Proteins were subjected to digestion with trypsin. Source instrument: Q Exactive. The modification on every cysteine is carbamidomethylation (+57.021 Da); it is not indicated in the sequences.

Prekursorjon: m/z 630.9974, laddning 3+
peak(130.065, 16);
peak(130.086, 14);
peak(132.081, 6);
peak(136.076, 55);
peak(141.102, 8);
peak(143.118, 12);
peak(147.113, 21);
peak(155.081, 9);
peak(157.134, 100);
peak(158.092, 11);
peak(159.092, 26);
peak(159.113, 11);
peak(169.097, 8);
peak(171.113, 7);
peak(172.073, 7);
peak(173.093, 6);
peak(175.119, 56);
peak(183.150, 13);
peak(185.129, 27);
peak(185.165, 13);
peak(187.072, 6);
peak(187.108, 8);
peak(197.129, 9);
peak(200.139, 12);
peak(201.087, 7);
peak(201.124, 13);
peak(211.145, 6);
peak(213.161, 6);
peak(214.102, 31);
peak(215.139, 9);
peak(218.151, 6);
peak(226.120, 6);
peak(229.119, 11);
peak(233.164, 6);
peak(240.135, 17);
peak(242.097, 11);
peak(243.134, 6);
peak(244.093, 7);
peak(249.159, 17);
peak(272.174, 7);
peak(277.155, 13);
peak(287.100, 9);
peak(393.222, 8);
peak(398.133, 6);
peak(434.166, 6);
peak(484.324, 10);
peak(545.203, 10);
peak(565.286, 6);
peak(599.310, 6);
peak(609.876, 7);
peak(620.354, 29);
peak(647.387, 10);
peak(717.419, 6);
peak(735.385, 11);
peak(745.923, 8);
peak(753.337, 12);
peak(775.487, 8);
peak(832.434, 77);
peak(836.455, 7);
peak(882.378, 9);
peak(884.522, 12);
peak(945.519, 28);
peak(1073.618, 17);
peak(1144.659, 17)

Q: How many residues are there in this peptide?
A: It contains 17 residues.

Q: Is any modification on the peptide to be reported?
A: Negative.

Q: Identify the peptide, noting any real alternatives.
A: ALEDGNFAKLPDQVFAR
Certainty: 99%
Other contenders: none

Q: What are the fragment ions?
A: a2 157.134 | y1-NH3 158.092 | y1 175.119 | b2 185.129 | int. DGN 287.100 | y3 393.222 | int. DGNF 434.166 | y5 620.354 | y6 735.385 | y7 832.434 | y8 945.519 | y9 1073.618 | y10 1144.659

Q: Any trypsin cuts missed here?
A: The missed-cleavage count is 1, with no cut after K9.